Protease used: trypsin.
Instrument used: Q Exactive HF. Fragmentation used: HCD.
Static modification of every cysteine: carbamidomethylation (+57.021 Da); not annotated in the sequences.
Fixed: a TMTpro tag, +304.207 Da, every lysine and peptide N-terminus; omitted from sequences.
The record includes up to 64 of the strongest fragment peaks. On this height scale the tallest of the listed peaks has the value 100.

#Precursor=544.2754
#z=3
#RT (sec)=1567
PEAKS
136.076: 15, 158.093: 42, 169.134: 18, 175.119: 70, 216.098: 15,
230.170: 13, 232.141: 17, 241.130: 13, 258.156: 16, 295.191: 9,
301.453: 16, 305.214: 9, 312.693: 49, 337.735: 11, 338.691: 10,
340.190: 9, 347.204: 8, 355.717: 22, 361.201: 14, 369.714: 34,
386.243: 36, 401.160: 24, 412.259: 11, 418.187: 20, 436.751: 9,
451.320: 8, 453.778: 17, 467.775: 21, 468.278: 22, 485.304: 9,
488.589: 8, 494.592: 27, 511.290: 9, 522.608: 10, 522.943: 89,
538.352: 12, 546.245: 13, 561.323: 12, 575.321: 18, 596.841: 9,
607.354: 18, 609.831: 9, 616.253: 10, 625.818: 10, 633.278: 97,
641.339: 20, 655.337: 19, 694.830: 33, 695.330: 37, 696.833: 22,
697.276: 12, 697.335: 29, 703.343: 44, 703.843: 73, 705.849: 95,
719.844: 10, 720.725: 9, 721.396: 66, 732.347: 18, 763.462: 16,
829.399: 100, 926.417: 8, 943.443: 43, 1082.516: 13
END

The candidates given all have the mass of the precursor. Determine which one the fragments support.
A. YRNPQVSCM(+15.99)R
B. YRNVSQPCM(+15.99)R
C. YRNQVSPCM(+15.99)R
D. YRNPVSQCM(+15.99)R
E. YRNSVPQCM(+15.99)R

Candidate D. How many b and y ions does each candidate match? 6 for A, 6 for B, 6 for C, 9 for D and 7 for E.

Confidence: 0.99
Marked peaks:
m/z 175.119: y1 +R
m/z 697.276: y5
m/z 468.278: b1 +Y
m/z 312.693: b2²⁺ +R
m/z 369.714: b3²⁺ +N
m/z 467.775: b5²⁺ +PV
m/z 511.290: b6²⁺ +S
m/z 575.321: b7²⁺ +Q
m/z 655.337: b8²⁺ +C
m/z 158.093: y1-NH3
m/z 258.156: y2-CH4SO
m/z 418.187: y3-CH4SO
m/z 546.245: y4-CH4SO
m/z 633.278: y5-CH4SO
m/z 732.347: y6-CH4SO
m/z 829.399: y7-CH4SO
m/z 943.443: y8-CH4SO
m/z 607.354: b2-NH3
m/z 721.396: b3-NH3
m/z 361.201: b3-NH3²⁺
m/z 719.844: b9-H2O²⁺
m/z 522.943: precursor-CH4SO³⁺
m/z 136.076: Imm-Y
m/z 305.214: whole tag